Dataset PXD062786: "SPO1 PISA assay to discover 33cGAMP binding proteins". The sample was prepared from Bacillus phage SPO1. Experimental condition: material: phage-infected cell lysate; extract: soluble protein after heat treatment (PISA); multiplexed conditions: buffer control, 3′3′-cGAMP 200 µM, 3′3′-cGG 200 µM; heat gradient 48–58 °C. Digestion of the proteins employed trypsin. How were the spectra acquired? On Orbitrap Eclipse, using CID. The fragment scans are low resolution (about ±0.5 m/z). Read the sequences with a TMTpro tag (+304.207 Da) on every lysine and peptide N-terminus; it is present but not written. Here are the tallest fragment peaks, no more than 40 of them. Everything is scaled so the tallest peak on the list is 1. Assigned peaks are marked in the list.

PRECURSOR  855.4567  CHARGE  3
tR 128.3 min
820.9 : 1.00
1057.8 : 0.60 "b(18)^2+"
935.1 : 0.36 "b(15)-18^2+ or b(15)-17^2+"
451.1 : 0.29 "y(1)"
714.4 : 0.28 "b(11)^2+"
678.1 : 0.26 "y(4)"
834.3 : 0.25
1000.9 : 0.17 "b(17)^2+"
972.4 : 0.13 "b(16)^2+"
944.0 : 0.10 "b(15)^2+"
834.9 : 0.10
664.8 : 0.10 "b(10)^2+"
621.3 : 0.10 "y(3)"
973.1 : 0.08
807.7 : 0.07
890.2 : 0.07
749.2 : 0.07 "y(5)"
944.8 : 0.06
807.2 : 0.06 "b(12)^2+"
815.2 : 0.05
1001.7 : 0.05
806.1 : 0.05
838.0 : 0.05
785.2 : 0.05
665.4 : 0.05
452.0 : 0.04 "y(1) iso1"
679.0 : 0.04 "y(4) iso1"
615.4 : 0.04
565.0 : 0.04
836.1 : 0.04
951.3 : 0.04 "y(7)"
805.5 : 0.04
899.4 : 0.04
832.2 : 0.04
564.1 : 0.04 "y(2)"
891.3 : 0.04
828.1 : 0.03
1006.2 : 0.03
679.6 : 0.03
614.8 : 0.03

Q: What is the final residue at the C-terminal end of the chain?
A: K, lysine.

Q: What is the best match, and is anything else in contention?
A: SGNAHEVDDVVWTTAGGIK
Posterior probability: 0.99

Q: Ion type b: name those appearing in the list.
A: b10, b11, b12, b15, b16, b17 and b18.

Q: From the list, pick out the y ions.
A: y1, y2, y3, y4, y5 and y7.

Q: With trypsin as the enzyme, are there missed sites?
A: There are none.